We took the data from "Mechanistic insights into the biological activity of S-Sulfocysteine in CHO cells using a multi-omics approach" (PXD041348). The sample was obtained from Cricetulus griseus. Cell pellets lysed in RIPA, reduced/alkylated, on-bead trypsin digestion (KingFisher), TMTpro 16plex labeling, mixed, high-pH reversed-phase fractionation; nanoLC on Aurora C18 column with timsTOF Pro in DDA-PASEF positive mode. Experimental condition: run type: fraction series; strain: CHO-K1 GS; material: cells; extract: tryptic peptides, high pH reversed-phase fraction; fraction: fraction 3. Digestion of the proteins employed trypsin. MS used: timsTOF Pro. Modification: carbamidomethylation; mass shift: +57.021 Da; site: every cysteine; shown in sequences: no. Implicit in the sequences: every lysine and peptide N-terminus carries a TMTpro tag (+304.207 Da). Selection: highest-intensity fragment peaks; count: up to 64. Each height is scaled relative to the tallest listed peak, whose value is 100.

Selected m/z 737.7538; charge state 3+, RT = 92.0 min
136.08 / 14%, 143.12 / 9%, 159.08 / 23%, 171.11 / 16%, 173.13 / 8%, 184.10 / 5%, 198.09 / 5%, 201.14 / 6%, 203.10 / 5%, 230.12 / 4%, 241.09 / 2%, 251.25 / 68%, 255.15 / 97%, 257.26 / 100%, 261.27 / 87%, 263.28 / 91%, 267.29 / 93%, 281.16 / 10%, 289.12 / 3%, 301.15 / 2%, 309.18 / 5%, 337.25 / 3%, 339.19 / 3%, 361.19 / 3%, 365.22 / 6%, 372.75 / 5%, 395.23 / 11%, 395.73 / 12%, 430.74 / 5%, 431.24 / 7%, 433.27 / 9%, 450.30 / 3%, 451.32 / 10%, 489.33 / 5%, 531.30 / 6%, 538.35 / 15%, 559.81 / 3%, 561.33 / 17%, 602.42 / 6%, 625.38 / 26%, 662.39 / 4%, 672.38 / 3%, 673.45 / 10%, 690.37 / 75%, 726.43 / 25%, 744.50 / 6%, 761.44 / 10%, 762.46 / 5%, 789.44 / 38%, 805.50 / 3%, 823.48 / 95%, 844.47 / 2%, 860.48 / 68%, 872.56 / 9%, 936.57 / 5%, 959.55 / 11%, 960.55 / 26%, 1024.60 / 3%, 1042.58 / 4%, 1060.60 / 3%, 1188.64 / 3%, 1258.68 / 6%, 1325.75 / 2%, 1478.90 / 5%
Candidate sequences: {"QQEVAVTGASLPTSSK": "99%"}
Mods: only the fixed ones
Molecular formula: C83[13C]14H165N21[15N]4O32
Monoisotopic mass: 2210.2404 Da
Precursor neutral mass: 2210.240 Da
Order not fixed by the main ion series: G8-A9
Assignments: 451.32 [y1]; 538.35 [y2]; 625.38 [y3]; 726.43 [y4]; 823.48 [y5]; 936.57 [y6]; 761.44 [y13^2]; 433.27 [b1]; 561.33 [b2]; 690.37 [b3]; 789.44 [b4]; 860.48 [b5]; 959.55 [b6]; 1060.60 [b7]; 1188.64 [b9]; 1042.58 [b7-H2O]; 1258.68 [b10-NH3]; 662.39 [a3]